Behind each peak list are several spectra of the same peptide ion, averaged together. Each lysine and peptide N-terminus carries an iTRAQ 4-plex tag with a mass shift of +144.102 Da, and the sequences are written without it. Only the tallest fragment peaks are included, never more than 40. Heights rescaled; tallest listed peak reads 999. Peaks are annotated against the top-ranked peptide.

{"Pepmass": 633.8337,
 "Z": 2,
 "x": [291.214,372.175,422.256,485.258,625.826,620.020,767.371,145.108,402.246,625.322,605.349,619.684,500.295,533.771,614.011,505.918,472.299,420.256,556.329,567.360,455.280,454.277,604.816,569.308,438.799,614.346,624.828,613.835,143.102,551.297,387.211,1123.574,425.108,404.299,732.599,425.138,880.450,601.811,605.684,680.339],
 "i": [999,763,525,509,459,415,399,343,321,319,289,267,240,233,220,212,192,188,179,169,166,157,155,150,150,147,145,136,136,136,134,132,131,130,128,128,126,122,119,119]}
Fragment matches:
tag ion	145.108
y1	291.214
b2	387.211
y2	422.256
a3	472.299
b3	500.295
y3	551.297
precursor-H2O 2+	624.828
precursor-NH3 2+	625.322
precursor-NH3 2+ isotope	625.826
y4	680.339
y5	767.371
y6	880.450
Peptide: QNISEEMK (99%)
Mods: only the fixed ones
Calculated mass: 1265.6529 Da
Bond coverage: 6 of 7
Order not shown by the fragments: Q1-N2

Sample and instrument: Source organism: Plasmodium falciparum. Fragment ions were generated by HCD.